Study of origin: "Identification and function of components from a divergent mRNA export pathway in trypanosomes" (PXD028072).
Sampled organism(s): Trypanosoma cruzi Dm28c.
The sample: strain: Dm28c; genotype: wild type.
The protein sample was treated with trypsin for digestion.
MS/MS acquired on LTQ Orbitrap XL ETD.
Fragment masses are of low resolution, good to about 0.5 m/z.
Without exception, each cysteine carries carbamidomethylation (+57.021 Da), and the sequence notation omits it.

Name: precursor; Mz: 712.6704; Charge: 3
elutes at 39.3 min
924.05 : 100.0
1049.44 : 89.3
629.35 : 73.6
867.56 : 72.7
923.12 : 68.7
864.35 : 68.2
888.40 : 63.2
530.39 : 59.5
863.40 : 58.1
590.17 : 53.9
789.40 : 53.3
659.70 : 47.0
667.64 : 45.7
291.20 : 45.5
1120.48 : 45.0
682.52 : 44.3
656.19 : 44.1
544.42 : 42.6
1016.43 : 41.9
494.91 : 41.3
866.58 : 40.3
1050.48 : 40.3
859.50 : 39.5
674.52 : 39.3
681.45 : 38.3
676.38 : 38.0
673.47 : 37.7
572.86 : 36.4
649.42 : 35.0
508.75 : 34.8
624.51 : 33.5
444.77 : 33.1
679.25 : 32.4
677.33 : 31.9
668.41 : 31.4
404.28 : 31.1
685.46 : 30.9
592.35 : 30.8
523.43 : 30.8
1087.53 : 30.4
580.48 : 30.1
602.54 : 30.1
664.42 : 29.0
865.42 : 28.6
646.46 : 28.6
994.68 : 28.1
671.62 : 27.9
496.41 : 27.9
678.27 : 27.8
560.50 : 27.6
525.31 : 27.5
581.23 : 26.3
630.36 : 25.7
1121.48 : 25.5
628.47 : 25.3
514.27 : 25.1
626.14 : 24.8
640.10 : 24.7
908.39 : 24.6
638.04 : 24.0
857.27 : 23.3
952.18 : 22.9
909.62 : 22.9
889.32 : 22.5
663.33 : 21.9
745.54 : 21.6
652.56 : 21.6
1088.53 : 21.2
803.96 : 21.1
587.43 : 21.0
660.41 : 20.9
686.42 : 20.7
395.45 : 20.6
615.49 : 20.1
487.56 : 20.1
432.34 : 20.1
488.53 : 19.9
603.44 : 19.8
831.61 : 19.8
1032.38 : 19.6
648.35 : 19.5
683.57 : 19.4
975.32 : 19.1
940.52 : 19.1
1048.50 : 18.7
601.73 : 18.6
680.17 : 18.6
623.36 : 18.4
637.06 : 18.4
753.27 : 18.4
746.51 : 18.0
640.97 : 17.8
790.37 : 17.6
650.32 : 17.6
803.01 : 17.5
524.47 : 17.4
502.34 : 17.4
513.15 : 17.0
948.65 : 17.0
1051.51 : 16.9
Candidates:
1) MREIVCVQAGQ(+0.98)CGNQIGSK (80%)
2) MREIVCVQAGQCGN(+0.98)QIGSK (10%)
The site of the modification is ambiguous.
Precursor neutral mass: 2134.989 Da
Peak annotations under the best match: 291.20: y3; 404.28: y4; 432.34: y8 2+; 444.77: b7 2+; 508.75: b8 2+; 514.27: y5-H2O; 525.31: y10 2+; 544.42: b9 2+; 572.86: b10 2+; 629.35: b5; 630.36: b5 M+1; 646.46: y6; 674.52: y13 2+; 789.40: b6; 790.37: b6 M+1; 803.01: b14 2+; 803.96: y15 2+; 863.40: y8; 888.40: b7; 889.32: b7 M+1; 952.18: b17 2+; 1016.43: b8; 1049.44: y10; 1050.48: y10 M+1; 1087.53: b9; 1088.53: b9 M+1; 1120.48: y11; 1121.48: y11 M+1